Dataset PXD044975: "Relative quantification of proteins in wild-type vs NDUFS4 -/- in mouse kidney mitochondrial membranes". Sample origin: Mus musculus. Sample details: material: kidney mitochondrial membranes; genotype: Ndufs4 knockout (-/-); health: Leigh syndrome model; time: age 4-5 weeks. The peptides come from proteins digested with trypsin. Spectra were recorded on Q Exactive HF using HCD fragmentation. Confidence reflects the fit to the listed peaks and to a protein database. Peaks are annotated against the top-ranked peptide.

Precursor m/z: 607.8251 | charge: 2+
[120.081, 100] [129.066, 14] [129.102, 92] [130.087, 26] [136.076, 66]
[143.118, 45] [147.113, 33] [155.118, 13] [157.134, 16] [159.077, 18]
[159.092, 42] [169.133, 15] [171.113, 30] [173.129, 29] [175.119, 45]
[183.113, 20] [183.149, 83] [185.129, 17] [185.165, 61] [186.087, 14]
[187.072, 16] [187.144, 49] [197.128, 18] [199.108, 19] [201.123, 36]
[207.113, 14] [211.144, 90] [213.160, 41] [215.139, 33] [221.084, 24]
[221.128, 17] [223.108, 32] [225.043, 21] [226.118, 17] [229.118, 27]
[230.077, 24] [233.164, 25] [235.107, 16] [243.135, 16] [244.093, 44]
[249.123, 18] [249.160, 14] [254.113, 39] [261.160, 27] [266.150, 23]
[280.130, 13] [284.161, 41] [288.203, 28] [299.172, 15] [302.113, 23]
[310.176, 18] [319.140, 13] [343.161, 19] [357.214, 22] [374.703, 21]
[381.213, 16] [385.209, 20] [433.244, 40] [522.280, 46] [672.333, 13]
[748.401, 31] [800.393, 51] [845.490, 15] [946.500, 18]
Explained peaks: y1-H2O = 129.102 | immonium Y = 136.076 | y8 = 800.393 | b3-H2O = 284.161 | b2 = 201.123 | y1 = 147.113 | a2 = 173.129 | y1-NH3 = 130.087 | b2-H2O = 183.113 | y2 = 310.176 | y3 = 381.213 | y6 = 672.333
Peptide candidates:
#1 LSTIGAGAYAYK (very strong, 99%)
Elemental formula: C56H87N13O17; Calculated monoisotopic mass: 1213.6343 Da; Mass error: +1.1 ppm; Matched intensity: 23%; Bond coverage: 6 of 11; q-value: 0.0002; Source protein: Apoptosis-inducing factor 1, mitochondrial (Aifm1, Q9Z0X1); Location: 74-85; Order not shown by the fragments: L1-S2, T3-I4, G5-A6, G7-Y9